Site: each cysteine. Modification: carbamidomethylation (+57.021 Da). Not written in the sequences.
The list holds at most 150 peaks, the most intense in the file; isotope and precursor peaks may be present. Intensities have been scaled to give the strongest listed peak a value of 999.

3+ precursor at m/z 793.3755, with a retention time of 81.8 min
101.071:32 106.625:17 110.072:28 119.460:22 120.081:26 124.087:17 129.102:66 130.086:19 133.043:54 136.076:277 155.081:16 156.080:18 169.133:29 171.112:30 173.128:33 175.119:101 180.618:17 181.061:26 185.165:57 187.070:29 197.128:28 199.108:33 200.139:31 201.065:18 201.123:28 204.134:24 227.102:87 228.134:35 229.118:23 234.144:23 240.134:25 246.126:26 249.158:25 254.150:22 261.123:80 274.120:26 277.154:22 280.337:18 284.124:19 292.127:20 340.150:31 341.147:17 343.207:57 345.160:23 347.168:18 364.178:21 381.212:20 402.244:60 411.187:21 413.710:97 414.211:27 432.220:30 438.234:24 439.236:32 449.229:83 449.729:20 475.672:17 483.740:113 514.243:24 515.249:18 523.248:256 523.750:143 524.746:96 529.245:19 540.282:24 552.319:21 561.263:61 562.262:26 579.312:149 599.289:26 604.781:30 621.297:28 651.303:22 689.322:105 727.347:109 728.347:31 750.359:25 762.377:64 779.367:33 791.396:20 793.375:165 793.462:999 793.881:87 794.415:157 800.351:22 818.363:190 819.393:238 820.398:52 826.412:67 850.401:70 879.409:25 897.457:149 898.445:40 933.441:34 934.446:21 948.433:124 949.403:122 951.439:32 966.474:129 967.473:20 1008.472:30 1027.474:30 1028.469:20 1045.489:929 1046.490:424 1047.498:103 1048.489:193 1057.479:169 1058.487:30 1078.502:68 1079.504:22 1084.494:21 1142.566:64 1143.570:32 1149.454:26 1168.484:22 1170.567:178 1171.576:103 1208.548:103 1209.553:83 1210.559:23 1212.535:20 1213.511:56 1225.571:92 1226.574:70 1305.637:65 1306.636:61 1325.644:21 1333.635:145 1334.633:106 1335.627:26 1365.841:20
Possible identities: no reliable match

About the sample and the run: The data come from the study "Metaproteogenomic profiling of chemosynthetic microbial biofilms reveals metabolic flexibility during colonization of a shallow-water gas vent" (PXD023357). Experimental condition: organism: microbial mat metagenome (Epsilon- and Gammaproteobacteria); material: filamentous microbial biofilm; setting: shallow-water marine gas vent, about 3 m depth; extract: total protein, Laemmli buffer and urea, in-gel trypsin digest; method: label-free nanoLC-MS/MS, C18, Q Exactive HF, data-dependent acquisition. Proteolysis: trypsin.